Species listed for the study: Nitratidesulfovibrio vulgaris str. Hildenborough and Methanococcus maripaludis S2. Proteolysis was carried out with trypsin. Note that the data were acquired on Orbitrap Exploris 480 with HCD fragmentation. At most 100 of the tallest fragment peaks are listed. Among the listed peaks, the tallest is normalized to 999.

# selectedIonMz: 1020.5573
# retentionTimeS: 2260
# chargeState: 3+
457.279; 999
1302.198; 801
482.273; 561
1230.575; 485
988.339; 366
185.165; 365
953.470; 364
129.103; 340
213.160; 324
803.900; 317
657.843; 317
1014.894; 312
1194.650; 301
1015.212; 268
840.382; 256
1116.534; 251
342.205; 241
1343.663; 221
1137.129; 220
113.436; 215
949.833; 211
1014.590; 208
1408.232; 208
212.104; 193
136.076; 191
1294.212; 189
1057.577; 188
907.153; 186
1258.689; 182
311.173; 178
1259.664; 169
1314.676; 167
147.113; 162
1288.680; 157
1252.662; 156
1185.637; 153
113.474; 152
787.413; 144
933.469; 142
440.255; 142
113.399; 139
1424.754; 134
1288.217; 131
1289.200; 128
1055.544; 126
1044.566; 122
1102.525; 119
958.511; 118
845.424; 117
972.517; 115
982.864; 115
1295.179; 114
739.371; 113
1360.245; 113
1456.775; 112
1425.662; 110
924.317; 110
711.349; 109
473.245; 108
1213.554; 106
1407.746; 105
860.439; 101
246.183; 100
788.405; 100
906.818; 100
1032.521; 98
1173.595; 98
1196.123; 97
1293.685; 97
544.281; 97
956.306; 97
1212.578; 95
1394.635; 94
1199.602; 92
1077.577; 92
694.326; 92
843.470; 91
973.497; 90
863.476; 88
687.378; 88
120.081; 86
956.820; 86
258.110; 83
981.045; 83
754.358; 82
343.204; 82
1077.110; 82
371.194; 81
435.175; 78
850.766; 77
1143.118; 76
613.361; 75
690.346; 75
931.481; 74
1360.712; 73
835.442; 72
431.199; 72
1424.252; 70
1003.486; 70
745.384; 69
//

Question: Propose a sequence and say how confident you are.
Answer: IVEMAKDGKQSAIIGNILRDMYGVPNVK
Chance of being right: 0.99
Next best: n/a

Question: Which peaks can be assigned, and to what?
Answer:
147.113 → y1
246.183 → y2
457.279 → y4
613.361 → y6
1044.566 → y19(2+)
1137.129 → y21(2+)
1194.650 → y22(2+)
1258.689 → y23(2+)
1294.212 → y24(2+)
906.818 → y25(3+)
1424.252 → y26(2+)
949.833 → y26(3+)
982.864 → y27(3+)
213.160 → b2
342.205 → b3
473.245 → b4
544.281 → b5
787.413 → b7
972.517 → b9
1077.110 → b20(2+)
1252.662 → b23(2+)
1302.198 → b24(2+)
1407.746 → b26(2+)
129.103 → y1-18
343.204 → y3-17
440.255 → y4-17
1185.637 → y22-18(2+)
1293.685 → b24-17(2+)
185.165 → a2
1014.894 → p-17(3+)
311.173 → int VPN
431.199 → int VEMA
136.076 → imm. Y
907.153 → y25(3+) isotope
1424.754 → y26(2+) isotope
Another precursor seems to contribute: IVSMGNKIDVQEYELLNYLENDPHTK [z=3] - y4 482.273, y6 711.349, y8 953.470, b9 958.511, b10 1057.577, y9 1116.534, y10 1230.575, b12 1314.676, y11 1343.663